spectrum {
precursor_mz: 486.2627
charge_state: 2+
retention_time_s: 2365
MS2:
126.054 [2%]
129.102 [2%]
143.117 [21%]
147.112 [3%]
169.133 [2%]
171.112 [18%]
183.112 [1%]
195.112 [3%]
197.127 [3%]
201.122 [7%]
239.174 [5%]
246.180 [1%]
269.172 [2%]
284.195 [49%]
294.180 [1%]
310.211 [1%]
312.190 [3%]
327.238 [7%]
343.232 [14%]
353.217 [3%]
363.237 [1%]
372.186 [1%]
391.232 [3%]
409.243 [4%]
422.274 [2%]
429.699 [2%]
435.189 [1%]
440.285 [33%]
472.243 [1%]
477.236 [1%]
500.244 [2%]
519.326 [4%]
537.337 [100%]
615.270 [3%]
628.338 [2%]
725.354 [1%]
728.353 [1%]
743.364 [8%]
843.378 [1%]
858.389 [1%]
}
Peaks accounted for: 147.11 y1; 246.18 y2; 343.23 y3; 440.29 y4; 537.34 y5; 269.17 y5(2+); 171.11 b2; 284.20 b3; 435.19 b4; 129.10 y1-H2O; 422.27 y4-H2O; 143.12 a2; 169.13 internal PV-CO; 195.11 internal PP; 197.13 internal PV; 294.18 internal PPV; 391.23 internal PPPV
Candidate peptides: {"AVLC(triox)PPPVK": "fairly high, 90%"}
Mods: trioxidation on C4
Molecular formula: C43H74N10O13S
Calculated mass: 970.5158 Da
Bonds covered: 7 of 8
Residues the ladder does not order: A1-V2

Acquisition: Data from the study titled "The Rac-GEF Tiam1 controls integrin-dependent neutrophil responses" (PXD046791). The sample was taken from Mus musculus. The sample: material: neutrophils; treatment: fMLP; bait GST-Rac1-G15A; extract: GST-Rac1-G15A pull-down, high-pH reversed-phase fractions. The protease here was trypsin. Fragmentation: HCD; instrument: Orbitrap Fusion Lumos.